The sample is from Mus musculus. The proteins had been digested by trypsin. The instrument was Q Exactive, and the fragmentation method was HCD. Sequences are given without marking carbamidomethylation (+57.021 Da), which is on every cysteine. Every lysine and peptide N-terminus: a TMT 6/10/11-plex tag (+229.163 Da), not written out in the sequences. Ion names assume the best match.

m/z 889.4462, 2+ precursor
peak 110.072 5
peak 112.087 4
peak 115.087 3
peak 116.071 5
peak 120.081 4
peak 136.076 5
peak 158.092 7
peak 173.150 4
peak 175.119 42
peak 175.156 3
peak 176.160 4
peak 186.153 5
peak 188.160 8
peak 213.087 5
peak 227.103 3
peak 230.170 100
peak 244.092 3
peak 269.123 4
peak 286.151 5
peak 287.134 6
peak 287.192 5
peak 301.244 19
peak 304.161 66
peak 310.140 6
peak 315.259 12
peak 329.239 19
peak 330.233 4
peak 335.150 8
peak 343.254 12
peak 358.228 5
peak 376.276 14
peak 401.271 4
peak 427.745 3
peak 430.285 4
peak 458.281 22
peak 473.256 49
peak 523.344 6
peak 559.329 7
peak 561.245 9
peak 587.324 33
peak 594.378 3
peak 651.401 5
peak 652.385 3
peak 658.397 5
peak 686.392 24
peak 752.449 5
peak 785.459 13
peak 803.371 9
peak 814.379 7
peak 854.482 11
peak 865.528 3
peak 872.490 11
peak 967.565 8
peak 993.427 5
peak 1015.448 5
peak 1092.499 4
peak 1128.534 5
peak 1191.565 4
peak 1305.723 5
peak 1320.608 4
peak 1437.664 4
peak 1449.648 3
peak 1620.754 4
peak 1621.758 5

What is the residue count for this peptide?
13 amino acid residues.

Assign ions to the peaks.
175.119,y1+
304.161,y2+
993.427,y8+
1092.499,y9+
1191.565,y10+
1320.608,y11+
1449.648,y12+
329.239,b1+
458.281,b2+
587.324,b3+
686.392,b4+
785.459,b5+
872.490,b6+
158.092,y1-NH3+
286.151,y2-H2O+
287.134,y2-NH3+
854.482,b6-H2O+
967.565,b7-H2O+
301.244,a1+
430.285,a2+
559.329,a3+
658.397,a4+
244.092,internal NE
112.087,Imm-R-NH3
230.170,tag ion

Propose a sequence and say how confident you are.
#1 VEEVVSLMNEDER (99%)

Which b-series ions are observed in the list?
b1, b2, b3, b4, b5 and b6.

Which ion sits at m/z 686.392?
The identity of the m/z 686.392 peak is b4+: the first 4 residues (VEEV), charge 1+.

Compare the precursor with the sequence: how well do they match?
Using the theoretical m/z of 889.4456, one obtains an error of +0.7 ppm.

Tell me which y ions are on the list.
y1, y2, y8, y9, y10, y11 and y12.